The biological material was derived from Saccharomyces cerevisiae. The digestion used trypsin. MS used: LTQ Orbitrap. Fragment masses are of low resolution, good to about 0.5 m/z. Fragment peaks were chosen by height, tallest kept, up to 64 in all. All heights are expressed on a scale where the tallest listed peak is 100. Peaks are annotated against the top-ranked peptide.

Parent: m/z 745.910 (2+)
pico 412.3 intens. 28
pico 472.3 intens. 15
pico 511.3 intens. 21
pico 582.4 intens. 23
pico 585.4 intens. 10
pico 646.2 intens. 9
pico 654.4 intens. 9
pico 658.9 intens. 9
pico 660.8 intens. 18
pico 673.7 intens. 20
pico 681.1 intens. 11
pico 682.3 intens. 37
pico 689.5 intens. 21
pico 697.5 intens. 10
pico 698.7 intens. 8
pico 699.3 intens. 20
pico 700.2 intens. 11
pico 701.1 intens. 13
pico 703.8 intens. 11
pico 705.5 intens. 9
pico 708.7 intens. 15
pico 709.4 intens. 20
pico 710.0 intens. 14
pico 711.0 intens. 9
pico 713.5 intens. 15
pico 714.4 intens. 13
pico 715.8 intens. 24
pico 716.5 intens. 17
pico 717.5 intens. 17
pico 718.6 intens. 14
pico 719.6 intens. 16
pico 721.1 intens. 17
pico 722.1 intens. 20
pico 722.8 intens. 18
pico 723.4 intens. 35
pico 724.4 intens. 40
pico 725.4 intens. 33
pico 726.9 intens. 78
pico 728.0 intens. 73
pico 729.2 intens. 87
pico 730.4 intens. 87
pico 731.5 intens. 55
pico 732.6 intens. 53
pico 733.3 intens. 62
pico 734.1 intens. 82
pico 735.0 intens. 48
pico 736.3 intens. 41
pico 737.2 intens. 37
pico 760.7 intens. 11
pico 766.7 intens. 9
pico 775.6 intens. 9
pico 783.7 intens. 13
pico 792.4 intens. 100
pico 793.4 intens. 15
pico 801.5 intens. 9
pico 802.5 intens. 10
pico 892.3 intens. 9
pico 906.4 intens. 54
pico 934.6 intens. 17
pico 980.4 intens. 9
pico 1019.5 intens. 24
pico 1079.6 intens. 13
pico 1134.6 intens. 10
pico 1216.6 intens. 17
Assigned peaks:
y3	412.3
y4	511.3
y5	582.4
y7	792.4
y8	906.4
y9	1019.5
y10	1134.6
y11^2+	660.8
y12^2+	689.5
b4	472.3
b5	585.4
b6	699.3
b9	980.4
b10	1079.6
b11	1216.6
b6-NH3	682.3
b6 M+1	700.2
y7 M+1	793.4
Hits:
1) IGWDLNPIAVHQK, 99%
Modifications: none
Theoretical neutral mass: 1489.8041 Da
Bonds covered: 10 of 12
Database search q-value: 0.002
Organism: Saccharomyces cerevisiae
Measured neutral mass: 1489.805 Da